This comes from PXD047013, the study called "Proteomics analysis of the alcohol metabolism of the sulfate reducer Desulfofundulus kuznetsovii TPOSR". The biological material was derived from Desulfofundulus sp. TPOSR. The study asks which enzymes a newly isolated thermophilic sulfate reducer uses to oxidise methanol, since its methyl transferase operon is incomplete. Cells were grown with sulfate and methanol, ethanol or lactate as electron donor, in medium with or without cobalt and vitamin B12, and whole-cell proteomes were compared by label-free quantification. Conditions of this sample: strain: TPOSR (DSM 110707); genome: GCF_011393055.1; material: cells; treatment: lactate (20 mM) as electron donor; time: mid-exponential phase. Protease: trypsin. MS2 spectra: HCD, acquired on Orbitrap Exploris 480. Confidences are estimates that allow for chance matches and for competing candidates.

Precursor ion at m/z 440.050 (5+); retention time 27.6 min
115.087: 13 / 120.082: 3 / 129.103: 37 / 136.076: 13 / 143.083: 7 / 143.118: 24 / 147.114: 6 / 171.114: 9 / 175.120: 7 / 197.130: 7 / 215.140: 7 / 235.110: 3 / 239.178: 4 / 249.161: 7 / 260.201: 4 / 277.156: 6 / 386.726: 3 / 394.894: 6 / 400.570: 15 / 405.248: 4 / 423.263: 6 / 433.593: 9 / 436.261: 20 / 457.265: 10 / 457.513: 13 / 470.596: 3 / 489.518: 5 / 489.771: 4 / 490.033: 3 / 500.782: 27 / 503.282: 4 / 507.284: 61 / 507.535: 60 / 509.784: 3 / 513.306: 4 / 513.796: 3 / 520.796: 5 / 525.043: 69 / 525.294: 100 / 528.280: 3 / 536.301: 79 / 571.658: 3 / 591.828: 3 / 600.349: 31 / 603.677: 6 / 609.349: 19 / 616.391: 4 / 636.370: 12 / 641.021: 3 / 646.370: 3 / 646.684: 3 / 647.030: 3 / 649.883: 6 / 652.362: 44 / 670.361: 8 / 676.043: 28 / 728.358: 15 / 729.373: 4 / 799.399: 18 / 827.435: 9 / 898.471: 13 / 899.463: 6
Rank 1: VAAEIREEVKAEVAQLRER, probability 99%
Modifications: none; Explained intensity: 37%; Bonds covered: 11 of 18; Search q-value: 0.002; From protein: Bifunctional protein FolD (folD, A0A1M6I5N1); Location: 11-29
Matched peaks: y9 2+ = 536.301; y16 3+ = 652.362; y10 2+ = 600.349; y17 3+ = 676.043; y8 2+ = 500.782; a2 = 143.118; y7 2+ = 436.261; y15 3+ = 609.349; y10 3+ = 400.570; b8 = 898.471; y11 3+ = 433.593; b2 = 171.114; y1 = 175.120; y11 2+ = 649.883; y14 3+ = 571.658; y6 2+ = 386.726; int. EIRE = 528.280